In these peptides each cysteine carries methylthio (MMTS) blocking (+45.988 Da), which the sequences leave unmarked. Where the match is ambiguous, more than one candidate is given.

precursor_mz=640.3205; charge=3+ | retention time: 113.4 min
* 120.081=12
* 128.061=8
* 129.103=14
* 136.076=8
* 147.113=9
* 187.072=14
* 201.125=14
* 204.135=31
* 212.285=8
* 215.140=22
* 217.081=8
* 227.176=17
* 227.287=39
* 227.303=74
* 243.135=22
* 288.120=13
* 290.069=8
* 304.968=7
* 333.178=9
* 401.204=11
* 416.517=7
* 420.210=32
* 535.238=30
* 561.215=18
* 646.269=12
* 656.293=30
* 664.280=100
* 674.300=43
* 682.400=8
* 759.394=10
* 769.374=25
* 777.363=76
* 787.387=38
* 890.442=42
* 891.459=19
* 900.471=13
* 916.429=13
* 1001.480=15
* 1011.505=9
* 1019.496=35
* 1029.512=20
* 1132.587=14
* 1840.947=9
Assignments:
- y1, 147.11
- y2, 204.14
- y3, 333.18
- y4, 420.21
- y5, 535.24
- y6, 664.28
- y7, 777.36
- y8, 890.44
- y9, 1019.50
- y10, 1132.59
- b2, 201.13
- b7, 674.30
- b8, 787.39
- b9, 900.47
- b10, 1029.51
- y1-H2O, 129.10
- y6-H2O, 646.27
- y9-H2O, 1001.48
- b7-H2O, 656.29
- b8-H2O, 769.37
- b10-H2O, 1011.51
- a8, 759.39
- GE internal, 187.07
- EI-CO internal, 215.14
- SE internal, 217.08
- IL internal, 227.18
- EI internal, 243.14
- GET internal, 288.12
- TGEI internal, 401.20
Matches:
1) LSGETGEILEILEDSEGK (confidence 99%)
Modified residues: none; Chemical formula: C81H135N19O34; Intensity explained: 75%; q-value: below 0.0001

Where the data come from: The sample comes from Arabidopsis thaliana. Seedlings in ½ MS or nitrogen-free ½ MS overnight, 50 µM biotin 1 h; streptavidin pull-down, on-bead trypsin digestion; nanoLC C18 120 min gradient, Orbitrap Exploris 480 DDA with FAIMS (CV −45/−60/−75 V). Conditions of this sample: strain: Col-0; material: seedlings, 7-day-old; extract: streptavidin pull-down of biotinylated proteins, on-bead trypsin digest. The protease used was trypsin. Recorded with HCD fragmentation (instrument: Orbitrap Exploris 480).